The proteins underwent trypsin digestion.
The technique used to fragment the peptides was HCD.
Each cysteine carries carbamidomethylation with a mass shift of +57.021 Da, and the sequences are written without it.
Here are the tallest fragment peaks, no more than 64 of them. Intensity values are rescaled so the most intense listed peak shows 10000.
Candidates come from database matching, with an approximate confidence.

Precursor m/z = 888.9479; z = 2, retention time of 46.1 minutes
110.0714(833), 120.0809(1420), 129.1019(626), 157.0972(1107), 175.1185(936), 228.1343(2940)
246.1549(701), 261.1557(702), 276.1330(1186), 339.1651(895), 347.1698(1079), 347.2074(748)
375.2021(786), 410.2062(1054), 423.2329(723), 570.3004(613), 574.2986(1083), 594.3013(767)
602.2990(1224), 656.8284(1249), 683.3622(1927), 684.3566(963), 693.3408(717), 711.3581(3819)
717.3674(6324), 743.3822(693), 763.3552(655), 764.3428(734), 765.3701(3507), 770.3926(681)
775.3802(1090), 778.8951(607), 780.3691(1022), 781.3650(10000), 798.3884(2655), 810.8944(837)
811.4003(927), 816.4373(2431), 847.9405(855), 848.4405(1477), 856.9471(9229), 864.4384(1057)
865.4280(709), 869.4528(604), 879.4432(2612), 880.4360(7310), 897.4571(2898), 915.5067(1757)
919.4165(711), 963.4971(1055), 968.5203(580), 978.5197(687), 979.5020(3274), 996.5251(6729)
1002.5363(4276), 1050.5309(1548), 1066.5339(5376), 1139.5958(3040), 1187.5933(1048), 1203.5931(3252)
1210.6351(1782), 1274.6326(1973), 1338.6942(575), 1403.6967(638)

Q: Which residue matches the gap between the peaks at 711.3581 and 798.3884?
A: Peak-to-peak difference 87.0303; matches serine (S), residue mass 87.0320.

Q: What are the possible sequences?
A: GVAFQAHSVVPGSFM[Oxidation]AR, probability 0.99

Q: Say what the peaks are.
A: immonium H 110.0714; immonium F 120.0809; a2+ 129.1019; b2+ 157.0972; y1+ 175.1185; b3+ 228.1343; y2+ 246.1549; int. FQ 276.1330; int. AFQ 347.1698; a4+ 347.2074; b4+ 375.2021; int. HSVV 423.2329; y11-CH4SO++ 570.3004; b6+ 574.2986; y11++ 602.2990; a7+ 683.3622; b7-H2O+ 693.3408; b7+ 711.3581; y7-CH4SO+ 717.3674; y14-CH4SO++ 743.3822; y7-H2O+ 763.3552; y7-NH3+ 764.3428; a8+ 770.3926; y14++ 775.3802; y7+ 781.3650; b8+ 798.3884; y15++ 810.8944; y15++ iso1 811.4003; y8-CH4SO+ 816.4373; precursor-CH4SO++ 856.9471; b9-H2O+ 879.4432; y8+ 880.4360; b9+ 897.4571; y9-CH4SO+ 915.5067; b10-H2O+ 978.5197; y9+ 979.5020; b10+ 996.5251; y10-CH4SO+ 1002.5363; y10+ 1066.5339; y11-CH4SO+ 1139.5958; y11+ 1203.5931; y12-CH4SO+ 1210.6351; y12+ 1274.6326; y13-CH4SO+ 1338.6942

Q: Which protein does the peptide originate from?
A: GAS2-like protein 1 (GAS2L1, Q99501), residues 84 to 100.